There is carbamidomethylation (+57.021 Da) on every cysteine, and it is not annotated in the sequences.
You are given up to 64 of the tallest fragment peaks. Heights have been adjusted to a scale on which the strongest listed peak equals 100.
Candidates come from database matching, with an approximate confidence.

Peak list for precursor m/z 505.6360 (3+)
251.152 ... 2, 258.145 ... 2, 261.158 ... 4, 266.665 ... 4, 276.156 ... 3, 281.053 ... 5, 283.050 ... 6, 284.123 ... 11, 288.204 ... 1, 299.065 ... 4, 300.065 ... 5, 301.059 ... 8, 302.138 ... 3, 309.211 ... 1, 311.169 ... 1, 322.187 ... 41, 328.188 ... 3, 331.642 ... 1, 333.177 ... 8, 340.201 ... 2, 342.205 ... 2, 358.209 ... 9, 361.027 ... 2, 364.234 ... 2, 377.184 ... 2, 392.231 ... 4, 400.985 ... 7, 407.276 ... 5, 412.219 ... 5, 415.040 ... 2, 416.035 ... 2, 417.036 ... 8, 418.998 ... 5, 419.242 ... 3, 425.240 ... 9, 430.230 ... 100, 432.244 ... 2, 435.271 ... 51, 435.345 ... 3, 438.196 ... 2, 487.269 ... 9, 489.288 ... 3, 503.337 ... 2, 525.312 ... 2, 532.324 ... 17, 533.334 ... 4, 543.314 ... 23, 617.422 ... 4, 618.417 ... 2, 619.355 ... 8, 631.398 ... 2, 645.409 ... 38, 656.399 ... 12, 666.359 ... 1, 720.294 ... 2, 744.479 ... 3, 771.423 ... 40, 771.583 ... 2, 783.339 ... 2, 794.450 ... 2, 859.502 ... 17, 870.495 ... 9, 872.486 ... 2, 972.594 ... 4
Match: AHLIPLVDIIPGEK
Assignment confidence: almost certain, 99%
PTMs: none | Calculated monoisotopic mass: 1513.8868 Da | Mass error: -0.4 ppm | Bond coverage: 10 of 13 | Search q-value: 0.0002 | Protein: 3-hydroxyacyl-CoA dehydrogenase (MXAN_2179, Q1DAC1) | Neutral mass: 1513.886 Da | Termini: one end was not made by the enzyme | Order not shown by the fragments: A1-L3, E13-K14
Assignments: 276.156 (y2) | 333.177 (y3) | 430.230 (y4) | 543.314 (y5) | 656.399 (y6) | 771.423 (y7) | 870.495 (y8) | 322.187 (b3) | 435.271 (b4) | 532.324 (b5) | 266.665 (b5(2+)) | 645.409 (b6) | 744.479 (b7) | 859.502 (b8) | 972.594 (b9) | 258.145 (y2-18) | 412.219 (y4-18) | 407.276 (a4) | 251.152 (internal HL) | 284.123 (internal PGE) | 328.188 (internal LVD) | 342.205 (internal DII) | 364.234 (internal HLI) | 425.240 (internal PLVD)

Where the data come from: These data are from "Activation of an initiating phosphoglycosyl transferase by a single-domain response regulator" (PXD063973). Organism of origin: Myxococcus xanthus DK 1622. The sample: strain: DK1622 background; material: cells. Protease used: trypsin. Instrument: Orbitrap Exploris 480; fragmentation: HCD.